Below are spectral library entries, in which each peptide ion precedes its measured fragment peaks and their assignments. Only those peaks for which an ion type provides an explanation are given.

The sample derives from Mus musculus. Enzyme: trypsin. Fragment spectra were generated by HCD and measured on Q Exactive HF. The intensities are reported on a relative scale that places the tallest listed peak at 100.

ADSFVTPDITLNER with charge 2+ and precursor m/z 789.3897
pk 120.081 36 <imm. F>
pk 158.093 2 <y1-NH3>
pk 159.076 5 <a2>
pk 171.113 5 <internal TP-CO>
pk 173.128 3 <internal VT-CO>
pk 175.118 22 <y1>
pk 183.112 5 <internal VT-H2O>
pk 185.092 6 <internal PD-CO>
pk 187.070 15 <b2>
pk 197.128 2 <internal IT-H2O>
pk 199.108 3 <internal TP>
pk 200.139 2 <internal LN-CO>
pk 201.123 14 <internal VT>
pk 203.065 3 <internal DS>
pk 207.112 15 <internal SF-CO>
pk 213.087 6 <internal PD>
pk 215.140 2 <internal IT>
pk 219.149 5 <internal FV-CO>
pk 228.135 2 <internal LN>
pk 229.119 3 <internal DI>
pk 235.106 16 <internal SF>
pk 244.091 3 <internal NE>
pk 247.142 3 <internal FV>
pk 256.091 21 <b3-H2O>
pk 274.102 18 <b3>
pk 304.161 3 <y2>
pk 332.124 7 <internal DSF-H2O>
pk 334.177 2 <internal SFV>
pk 350.135 2 <internal DSF>
pk 393.176 9 <a4>
pk 401.172 2 <y3-NH3>
pk 403.160 12 <b4-H2O>
pk 418.204 3 <y3>
pk 421.170 3 <b4>
pk 479.252 2 <y8²⁺>
pk 492.243 3 <a5>
pk 520.242 2 <b5>
pk 570.302 3 <y10-H2O²⁺>
pk 632.333 10 <y5>
pk 745.418 29 <y6>
pk 860.437 8 <y7>
pk 940.466 5 <y8-NH3>
pk 957.495 100 <y8>
pk 1058.542 60 <y9>
pk 1157.614 20 <y10>
P(correct): 0.99